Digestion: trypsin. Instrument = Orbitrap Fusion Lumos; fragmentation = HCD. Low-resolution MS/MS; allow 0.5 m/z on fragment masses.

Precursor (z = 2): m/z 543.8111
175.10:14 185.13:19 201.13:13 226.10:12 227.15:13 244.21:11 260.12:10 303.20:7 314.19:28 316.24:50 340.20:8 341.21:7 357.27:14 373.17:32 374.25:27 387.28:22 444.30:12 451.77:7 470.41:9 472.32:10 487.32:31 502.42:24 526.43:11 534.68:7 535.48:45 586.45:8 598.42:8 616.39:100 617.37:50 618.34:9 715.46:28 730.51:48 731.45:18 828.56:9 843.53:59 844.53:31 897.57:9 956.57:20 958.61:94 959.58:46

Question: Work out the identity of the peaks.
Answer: {"y1": 175.10, "b2-H2O": 226.10, "b2-NH3": 227.15, "b2": 244.21, "b3-NH3": 340.20, "b3": 357.27, "y3": 387.28, "b4": 470.41, "y4": 502.42, "parent-H2O^2+": 534.68, "y5": 617.37, "y5 isotope": 618.34, "y6": 730.51, "y6 isotope": 731.45, "y7": 843.53, "y7 isotope": 844.53, "y8": 958.61, "y8 isotope": 959.58}

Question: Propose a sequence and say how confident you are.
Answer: KDILDDLVR (secure, 99%)

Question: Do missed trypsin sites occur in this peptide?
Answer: Count: 1. Location: after K1.

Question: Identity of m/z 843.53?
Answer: m/z 843.53 is y7: the last 7 residues (ILDDLVR), charge 1+.

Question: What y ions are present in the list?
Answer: y1, y3, y4, y5, y6, y7 and y8.

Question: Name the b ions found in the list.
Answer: b2, b3 and b4.